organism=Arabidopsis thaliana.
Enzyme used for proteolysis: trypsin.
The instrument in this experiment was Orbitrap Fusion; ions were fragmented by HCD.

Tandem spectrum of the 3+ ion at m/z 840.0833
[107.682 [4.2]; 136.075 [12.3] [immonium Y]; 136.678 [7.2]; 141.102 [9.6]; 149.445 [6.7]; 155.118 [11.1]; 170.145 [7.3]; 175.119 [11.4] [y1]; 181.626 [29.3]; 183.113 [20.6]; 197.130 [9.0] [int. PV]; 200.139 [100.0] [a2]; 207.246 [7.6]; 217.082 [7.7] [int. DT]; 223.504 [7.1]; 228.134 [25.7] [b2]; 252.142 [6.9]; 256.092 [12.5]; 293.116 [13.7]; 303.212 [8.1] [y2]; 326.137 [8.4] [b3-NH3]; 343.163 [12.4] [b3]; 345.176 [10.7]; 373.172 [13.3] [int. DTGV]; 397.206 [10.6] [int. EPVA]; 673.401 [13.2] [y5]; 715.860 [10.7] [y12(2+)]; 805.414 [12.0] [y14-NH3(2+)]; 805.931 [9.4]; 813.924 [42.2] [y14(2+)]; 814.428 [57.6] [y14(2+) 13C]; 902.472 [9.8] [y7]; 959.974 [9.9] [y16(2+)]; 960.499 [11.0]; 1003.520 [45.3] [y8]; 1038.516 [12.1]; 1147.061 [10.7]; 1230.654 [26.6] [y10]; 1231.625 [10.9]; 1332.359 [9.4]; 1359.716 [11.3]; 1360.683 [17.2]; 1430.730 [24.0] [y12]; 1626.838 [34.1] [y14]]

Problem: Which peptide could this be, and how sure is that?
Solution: NIDTGVYEPVAENITNDEQLKR
Confidence: secure

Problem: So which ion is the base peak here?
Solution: At m/z 200.139: a2, corresponding to the first 2 residues (NI), charge 1+, minus CO.

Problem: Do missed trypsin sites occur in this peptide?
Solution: The number of missed sites is 1: after K21.

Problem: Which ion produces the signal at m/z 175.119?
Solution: The peak at m/z 175.119 belongs to y1, i.e. the last residue (R), charge 1+.